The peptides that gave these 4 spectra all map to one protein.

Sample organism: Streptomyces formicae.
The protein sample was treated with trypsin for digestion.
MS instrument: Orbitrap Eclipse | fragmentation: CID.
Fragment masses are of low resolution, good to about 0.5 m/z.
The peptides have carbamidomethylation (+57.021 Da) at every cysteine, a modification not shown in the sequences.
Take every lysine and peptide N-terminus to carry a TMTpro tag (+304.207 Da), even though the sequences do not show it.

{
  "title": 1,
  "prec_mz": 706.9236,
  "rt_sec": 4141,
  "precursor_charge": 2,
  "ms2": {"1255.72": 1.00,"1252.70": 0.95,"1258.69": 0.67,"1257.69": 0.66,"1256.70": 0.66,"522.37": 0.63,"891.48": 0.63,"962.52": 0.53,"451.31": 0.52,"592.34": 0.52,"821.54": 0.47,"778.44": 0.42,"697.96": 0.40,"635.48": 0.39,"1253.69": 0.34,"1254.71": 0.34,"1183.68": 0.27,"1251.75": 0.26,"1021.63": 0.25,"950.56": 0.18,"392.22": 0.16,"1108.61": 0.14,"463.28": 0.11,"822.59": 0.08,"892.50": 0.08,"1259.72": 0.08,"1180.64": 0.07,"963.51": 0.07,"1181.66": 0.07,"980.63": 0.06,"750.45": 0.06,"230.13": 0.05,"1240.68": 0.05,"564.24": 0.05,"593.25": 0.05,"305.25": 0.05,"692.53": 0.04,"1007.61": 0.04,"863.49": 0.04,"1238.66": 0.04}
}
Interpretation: SAEWLAK
Confidence: 0.99
Labelled peaks: 392.22 (b1), 451.31 (y1), 463.28 (b2), 522.37 (y2), 564.24 (a3), 592.34 (b3), 593.25 (b3 13C), 635.48 (y3), 697.96 (p-H2O²⁺), 750.45 (a4), 778.44 (b4), 821.54 (y4), 822.59 (y4 13C), 863.49 (a5), 891.48 (b5), 892.50 (b5 13C), 950.56 (y5), 962.52 (b6), 963.51 (b6 13C), 1021.63 (y6)

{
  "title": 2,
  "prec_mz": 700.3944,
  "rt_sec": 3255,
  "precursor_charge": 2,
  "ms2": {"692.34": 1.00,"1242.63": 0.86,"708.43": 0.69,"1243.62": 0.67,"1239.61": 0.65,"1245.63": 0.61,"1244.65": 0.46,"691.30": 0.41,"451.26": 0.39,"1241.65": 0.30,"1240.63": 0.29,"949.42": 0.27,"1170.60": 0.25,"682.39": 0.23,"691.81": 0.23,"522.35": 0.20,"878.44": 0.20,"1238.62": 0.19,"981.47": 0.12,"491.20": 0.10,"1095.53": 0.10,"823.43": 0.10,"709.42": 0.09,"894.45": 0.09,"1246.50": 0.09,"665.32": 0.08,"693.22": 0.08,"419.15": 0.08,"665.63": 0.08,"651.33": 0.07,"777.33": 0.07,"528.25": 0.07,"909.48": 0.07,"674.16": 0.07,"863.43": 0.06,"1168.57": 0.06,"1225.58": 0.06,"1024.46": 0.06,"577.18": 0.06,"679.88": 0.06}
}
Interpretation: NSADWAK
Confidence: 0.99
Labelled peaks: 419.15 (b1), 451.26 (y1), 491.20 (y6²⁺), 522.35 (y2), 577.18 (b3), 691.30 (p-H2O²⁺), 692.34 (b4), 693.22 (b4 13C), 708.43 (y3), 709.42 (y3 13C), 823.43 (y4), 878.44 (b5), 894.45 (y5), 949.42 (b6), 981.47 (y6)

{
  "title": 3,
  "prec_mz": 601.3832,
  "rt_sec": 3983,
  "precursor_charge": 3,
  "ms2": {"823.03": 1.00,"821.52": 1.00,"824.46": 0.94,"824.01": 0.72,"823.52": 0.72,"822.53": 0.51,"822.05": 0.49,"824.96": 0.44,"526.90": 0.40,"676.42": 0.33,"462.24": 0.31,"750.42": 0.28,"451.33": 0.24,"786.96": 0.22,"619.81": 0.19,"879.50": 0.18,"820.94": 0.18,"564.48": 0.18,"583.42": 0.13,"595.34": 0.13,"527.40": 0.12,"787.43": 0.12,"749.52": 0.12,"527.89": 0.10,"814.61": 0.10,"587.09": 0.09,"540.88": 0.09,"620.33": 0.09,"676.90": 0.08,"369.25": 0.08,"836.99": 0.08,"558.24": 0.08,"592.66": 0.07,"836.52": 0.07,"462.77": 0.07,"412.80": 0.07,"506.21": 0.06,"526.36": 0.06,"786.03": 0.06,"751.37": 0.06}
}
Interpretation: KSVEWLK
Confidence: 0.99
Labelled peaks: 369.25 (b1²⁺), 412.80 (b2²⁺), 451.33 (y1), 462.24 (b3²⁺), 526.90 (b4²⁺), 564.48 (y2), 595.34 (p-H2O³⁺), 619.81 (b5²⁺), 676.42 (b6²⁺), 750.42 (y3), 751.37 (y3 13C), 824.46 (b2), 879.50 (y4)

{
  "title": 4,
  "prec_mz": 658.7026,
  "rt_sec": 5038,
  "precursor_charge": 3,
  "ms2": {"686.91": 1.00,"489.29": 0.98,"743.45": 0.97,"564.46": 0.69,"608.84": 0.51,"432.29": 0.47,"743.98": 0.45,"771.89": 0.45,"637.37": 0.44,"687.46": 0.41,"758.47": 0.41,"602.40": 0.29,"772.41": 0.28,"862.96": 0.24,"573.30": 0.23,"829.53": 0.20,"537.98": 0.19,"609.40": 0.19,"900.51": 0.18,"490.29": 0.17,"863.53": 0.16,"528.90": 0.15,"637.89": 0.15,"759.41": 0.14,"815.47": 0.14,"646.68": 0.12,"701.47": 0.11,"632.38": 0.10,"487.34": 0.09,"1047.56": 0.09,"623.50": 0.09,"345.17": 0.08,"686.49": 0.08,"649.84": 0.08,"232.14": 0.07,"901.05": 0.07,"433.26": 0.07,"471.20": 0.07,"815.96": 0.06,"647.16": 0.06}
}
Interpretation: LSPNADATAAGVLGSLGR
Confidence: 0.99
Labelled peaks: 232.14 (y2), 345.17 (y3), 432.29 (y4), 433.26 (y4 13C), 471.20 (y5-H2O), 487.34 (b2-H2O), 489.29 (y5), 490.29 (y5 13C), 537.98 (b8²⁺), 564.46 (b9-H2O²⁺), 573.30 (b9²⁺), 602.40 (y6 or b3), 608.84 (b10²⁺), 637.37 (b11²⁺), 686.91 (y15²⁺ or b12²⁺), 701.47 (y7), 743.45 (b13²⁺), 758.47 (y8), 759.41 (y8 13C), 771.89 (b14²⁺), 815.47 (b15²⁺), 829.53 (y9), 862.96 (b16-H2O²⁺), 900.51 (y10)

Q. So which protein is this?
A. Putative secreted protein (KY5_2393, A0A291Q6R1).

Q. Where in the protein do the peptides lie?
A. KSVEWLK (162-168), LSPNADATAAGVLGSLGR (243-260), SAEWLAK (340-346), NSADWAK (347-353).

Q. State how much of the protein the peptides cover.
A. 39 of its 446 residues (9%).